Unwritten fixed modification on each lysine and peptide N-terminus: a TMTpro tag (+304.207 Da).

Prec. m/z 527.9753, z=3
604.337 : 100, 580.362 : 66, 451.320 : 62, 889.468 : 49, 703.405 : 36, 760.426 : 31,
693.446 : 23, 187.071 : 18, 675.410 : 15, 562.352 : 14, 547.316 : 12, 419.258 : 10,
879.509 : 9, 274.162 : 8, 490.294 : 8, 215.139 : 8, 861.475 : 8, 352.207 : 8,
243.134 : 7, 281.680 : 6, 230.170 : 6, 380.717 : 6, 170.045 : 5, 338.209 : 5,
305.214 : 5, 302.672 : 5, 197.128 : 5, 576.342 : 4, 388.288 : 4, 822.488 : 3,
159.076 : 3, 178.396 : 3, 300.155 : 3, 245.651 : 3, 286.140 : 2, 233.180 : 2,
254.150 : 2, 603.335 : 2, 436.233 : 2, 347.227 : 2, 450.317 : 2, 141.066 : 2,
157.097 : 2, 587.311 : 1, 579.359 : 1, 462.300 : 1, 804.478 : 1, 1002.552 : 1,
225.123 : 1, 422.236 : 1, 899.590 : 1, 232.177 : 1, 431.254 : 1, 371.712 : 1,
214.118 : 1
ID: NAGGVGELEK
How sure: firm, 99%
Runners-up: none
Chemical formula: C56[13C]14H118N14[15N]4O22
Calculated mass: 1580.9019 Da
Precursor error: +1.4 ppm
Intensity explained: 87%
Backbone bonds with an ion: 9 of 9
Species: Saccharomyces cerevisiae
Neutral mass: 1580.904 Da
Residues whose order the peaks leave open: none
Matched peaks:
* 604.337 = b4
* 580.362 = y2
* 451.320 = y1
* 889.468 = b7
* 703.405 = b5
* 760.426 = b6
* 693.446 = y3
* 187.071 = int. GE
* 675.410 = a5
* 562.352 = y2-H2O
* 547.316 = b3
* 419.258 = b1
* 879.509 = y5
* 490.294 = b2
* 215.139 = int. EL-CO
* 861.475 = a7
* 243.134 = int. EL
* 281.680 = y2-H2O++
* 305.214 = whole tag
* 576.342 = a4
* 822.488 = y4
* 159.076 = int. GE-CO
* 300.155 = int. GEL
* 286.140 = int. VGE
* 347.227 = y3++
* 157.097 = int. GV
* 587.311 = b4-NH3
* 462.300 = a2
* 804.478 = y4-H2O
* 1002.552 = b8
* 225.123 = int. EL-H2O
* 431.254 = y5-H2O++
* 214.118 = int. GGV

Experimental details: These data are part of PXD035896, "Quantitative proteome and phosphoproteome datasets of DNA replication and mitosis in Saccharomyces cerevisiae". Derived from Saccharomyces cerevisiae. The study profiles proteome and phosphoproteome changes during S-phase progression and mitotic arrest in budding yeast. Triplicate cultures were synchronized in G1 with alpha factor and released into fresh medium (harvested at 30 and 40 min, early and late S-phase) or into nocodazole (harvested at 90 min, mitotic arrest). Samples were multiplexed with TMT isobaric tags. Recorded for this sample: strain: W303; material: cells; genotype: wild type; medium: YEPD (yeast extract, peptone, glucose); method: TMT isobaric labelling. Protease used: trypsin. The fragmentation method was HCD.